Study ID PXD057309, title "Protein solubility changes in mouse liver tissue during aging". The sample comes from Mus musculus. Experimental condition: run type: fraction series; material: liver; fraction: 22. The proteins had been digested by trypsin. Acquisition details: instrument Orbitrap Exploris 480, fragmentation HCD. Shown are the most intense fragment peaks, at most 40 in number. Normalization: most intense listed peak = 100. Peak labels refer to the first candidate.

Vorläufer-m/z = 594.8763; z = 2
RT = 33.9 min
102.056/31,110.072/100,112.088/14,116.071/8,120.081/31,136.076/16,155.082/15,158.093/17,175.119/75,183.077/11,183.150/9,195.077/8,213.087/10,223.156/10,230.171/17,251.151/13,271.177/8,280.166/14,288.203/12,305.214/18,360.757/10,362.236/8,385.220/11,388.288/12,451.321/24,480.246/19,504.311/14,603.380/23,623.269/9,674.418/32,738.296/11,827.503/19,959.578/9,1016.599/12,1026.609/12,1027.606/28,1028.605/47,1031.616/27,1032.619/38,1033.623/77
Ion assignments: 175.119: y1; 288.203: y2; 362.236: b1; 504.311: b3; 603.380: b4; 674.418: b5; 158.093: y1-NH3; 271.177: y2-NH3; 385.220: y3-NH3; 112.088: Imm-R-NH3; 305.214: whole tag
First choice: [TMTpro]-GAAVALNIR
Match probability: 99%
PTMs: a TMTpro tag on the N-terminus
Formula: C46[13C]7H94N14[15N]2O14
Theoretical neutral mass: 1187.7311 Da
Mass error: +5.8 ppm
Backbone bonds with an ion: 6 of 8
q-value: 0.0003
Order not shown by the fragments: L6-N7